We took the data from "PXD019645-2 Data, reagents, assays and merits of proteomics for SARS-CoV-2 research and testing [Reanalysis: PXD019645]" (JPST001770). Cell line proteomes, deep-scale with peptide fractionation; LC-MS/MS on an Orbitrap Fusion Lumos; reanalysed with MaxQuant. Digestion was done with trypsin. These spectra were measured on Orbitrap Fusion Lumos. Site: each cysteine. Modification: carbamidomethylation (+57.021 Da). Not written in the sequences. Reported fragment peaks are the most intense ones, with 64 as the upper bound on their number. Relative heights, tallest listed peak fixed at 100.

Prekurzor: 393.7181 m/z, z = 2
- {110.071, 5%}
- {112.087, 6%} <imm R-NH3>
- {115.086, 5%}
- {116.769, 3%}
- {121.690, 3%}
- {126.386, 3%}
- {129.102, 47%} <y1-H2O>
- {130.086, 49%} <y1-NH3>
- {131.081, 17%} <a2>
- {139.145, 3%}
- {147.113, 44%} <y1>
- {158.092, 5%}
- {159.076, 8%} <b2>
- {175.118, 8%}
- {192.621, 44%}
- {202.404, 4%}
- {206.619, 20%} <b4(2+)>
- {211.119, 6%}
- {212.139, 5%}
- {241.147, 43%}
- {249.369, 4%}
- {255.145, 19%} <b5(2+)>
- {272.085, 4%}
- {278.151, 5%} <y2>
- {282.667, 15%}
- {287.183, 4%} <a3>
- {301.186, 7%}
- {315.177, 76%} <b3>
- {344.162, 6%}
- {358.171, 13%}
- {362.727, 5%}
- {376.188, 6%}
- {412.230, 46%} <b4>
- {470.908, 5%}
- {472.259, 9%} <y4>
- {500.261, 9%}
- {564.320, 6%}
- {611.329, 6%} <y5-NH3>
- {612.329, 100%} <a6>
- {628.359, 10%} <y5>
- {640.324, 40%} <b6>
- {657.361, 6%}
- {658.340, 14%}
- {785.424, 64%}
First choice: SARPPMK
Confidence in the match: 0.98
Monoisotopic mass: 785.4218 Da | Precursor error: -0.2 ppm | Explained intensity: 63% | Bond coverage: 5 of 6 | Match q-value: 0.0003 | Observed mass: 785.422 Da